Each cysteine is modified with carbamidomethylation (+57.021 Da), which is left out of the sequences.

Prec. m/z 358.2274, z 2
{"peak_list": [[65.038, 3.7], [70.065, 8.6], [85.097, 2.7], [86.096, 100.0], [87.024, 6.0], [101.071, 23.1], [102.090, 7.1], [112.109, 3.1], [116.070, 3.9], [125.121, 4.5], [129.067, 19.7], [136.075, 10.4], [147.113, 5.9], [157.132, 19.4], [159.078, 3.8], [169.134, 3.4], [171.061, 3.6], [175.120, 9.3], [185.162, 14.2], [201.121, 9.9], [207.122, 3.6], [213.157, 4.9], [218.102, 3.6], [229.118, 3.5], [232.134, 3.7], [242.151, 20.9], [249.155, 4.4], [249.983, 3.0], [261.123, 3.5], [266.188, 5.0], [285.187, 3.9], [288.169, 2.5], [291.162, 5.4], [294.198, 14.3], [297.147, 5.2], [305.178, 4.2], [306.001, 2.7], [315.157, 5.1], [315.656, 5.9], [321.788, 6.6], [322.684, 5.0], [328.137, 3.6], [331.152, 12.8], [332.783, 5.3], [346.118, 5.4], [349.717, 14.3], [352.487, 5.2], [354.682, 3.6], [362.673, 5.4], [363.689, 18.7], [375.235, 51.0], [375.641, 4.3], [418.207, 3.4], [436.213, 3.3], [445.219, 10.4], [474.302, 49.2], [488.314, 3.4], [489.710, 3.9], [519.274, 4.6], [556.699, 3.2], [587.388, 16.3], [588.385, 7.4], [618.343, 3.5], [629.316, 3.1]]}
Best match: GALVSLR, probability 90%
PTMs: none
Bonds covered: 4 of 6
Measured neutral mass: 714.440 Da
Explained peaks: imm L/I = 86.096; a2 = 101.071; b2 = 129.067; y1 = 175.120; b3 = 242.151; y5-H2O²⁺ = 285.187; y5²⁺ = 294.198; precursor-NH3²⁺ = 349.717; y3 = 375.235; y4 = 474.302; y5 = 587.388

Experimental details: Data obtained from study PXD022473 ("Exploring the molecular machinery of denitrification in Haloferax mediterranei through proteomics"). This sample is of Haloferax mediterranei ATCC 33500 origin. Experimental condition: strain: R-4 (ATCC 33500); material: membrane fraction (detergent micelles); genotype: wild type; treatment: anaerobic with 50 mM nitrate (denitrifying); time: 6 days anaerobic incubation; medium: 20% salt water with 0.5% yeast extract; extract: Triton X-100 solubilised membrane proteins; method: reversed-phase peptide LC, positive ESI QTOF, Auto MS/MS. Proteolytic enzyme: trypsin. Ions fragmented via CID.